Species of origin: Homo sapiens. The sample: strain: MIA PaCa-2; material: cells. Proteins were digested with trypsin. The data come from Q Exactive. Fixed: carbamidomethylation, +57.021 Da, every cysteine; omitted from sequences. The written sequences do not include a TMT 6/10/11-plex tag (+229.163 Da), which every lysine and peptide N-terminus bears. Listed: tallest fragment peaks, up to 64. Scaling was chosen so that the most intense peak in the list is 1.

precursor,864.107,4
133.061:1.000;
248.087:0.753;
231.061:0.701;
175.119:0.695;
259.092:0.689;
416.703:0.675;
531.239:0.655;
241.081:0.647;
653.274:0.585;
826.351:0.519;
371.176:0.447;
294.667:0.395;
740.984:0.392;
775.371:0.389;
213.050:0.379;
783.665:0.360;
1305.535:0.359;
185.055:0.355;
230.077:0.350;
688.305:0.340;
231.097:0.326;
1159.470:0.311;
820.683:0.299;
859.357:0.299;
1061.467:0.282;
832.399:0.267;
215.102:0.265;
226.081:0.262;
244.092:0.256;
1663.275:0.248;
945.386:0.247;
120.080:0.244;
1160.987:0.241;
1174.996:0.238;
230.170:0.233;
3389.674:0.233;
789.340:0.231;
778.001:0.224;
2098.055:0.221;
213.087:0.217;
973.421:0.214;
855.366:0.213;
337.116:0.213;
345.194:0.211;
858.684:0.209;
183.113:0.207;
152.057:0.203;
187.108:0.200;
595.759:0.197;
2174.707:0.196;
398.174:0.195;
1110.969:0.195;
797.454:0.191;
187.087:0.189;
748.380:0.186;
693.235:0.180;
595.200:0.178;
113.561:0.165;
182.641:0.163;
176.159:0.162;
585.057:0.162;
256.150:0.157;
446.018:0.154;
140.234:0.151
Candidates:
* SRDEDNDEDEERLEEEEQNEEEEVDN (confidence 90%)
Share of listed intensity explained: 37%
Backbone bonds with an ion: 9 of 25
Measured neutral mass: 3452.399 Da
Residues whose order the peaks leave open: S1-D3, E4-D5, N6-D7, E10-E17, N19-V24
Marked peaks: y1 at 133.061, y2 at 248.087, b3(2+) at 294.667, b5 at 832.399, b5(2+) at 416.703, b7 at 1061.467, b7(2+) at 531.239, b8(2+) at 595.759, b9 at 1305.535, b9(2+) at 653.274, b17(2+) at 1174.996, b17(3+) at 783.665, b18(3+) at 826.351, y2-H2O at 230.077, y2-NH3 at 231.061, intact tag at 230.170